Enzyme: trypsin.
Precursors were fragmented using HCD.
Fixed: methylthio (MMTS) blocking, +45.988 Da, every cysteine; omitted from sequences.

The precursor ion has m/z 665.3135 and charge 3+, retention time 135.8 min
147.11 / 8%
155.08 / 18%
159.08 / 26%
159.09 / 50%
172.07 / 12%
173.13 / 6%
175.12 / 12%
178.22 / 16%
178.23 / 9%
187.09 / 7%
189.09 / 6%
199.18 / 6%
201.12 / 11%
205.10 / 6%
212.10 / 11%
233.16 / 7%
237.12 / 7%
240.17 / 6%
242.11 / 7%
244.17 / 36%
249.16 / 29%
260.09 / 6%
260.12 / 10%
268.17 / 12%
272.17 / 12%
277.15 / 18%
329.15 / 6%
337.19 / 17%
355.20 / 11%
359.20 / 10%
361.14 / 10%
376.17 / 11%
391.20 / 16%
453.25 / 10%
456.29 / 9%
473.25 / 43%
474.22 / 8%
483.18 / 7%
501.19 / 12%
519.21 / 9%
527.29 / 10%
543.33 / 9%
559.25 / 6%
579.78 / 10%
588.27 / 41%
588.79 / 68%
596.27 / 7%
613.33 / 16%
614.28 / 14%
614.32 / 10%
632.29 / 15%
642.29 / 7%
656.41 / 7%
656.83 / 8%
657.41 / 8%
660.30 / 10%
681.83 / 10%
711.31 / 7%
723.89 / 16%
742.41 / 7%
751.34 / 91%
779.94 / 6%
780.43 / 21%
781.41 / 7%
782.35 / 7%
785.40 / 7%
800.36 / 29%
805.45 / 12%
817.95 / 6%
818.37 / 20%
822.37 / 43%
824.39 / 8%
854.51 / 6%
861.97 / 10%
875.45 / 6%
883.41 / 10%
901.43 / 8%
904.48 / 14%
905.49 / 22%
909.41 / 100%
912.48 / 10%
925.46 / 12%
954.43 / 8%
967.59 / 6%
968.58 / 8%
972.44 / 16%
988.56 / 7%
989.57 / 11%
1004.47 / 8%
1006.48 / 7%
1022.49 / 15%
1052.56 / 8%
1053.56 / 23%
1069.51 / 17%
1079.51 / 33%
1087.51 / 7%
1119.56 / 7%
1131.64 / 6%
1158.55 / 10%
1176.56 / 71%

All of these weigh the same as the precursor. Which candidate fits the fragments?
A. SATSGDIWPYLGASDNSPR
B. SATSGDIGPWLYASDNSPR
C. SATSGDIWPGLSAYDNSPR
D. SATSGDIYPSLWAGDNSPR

C fits best. For the b and y ions, the match counts are 16 for A, 15 for B, 22 for C and 12 for D.

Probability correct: 0.99
Peaks accounted for: 155.08 = internal PG; 159.08 = b2; 159.09 = imm. W; 173.13 = internal LS-CO; 175.12 = y1; 189.09 = internal TS; 201.12 = internal LS; 237.12 = y4++; 242.11 = b3-H2O; 260.09 = internal SGD; 260.12 = b3; 268.17 = internal PGL; 272.17 = y2; 329.15 = b4-H2O; 355.20 = internal PGLS; 359.20 = y3; 361.14 = internal TSGD; 376.17 = y6++; 473.25 = y4; 501.19 = b6-H2O; 519.21 = b6; 579.78 = y11-H2O++; 588.27 = y5; 588.79 = y11++; 614.28 = b7-H2O; 632.29 = b7; 681.83 = y12++; 751.34 = y6; 800.36 = b8-H2O; 818.37 = b8; 822.37 = y7; 824.39 = y15++; 909.41 = y8; 954.43 = b10-H2O; 972.44 = b10; 1022.49 = y9; 1079.51 = y10; 1158.55 = y11-H2O; 1176.56 = y11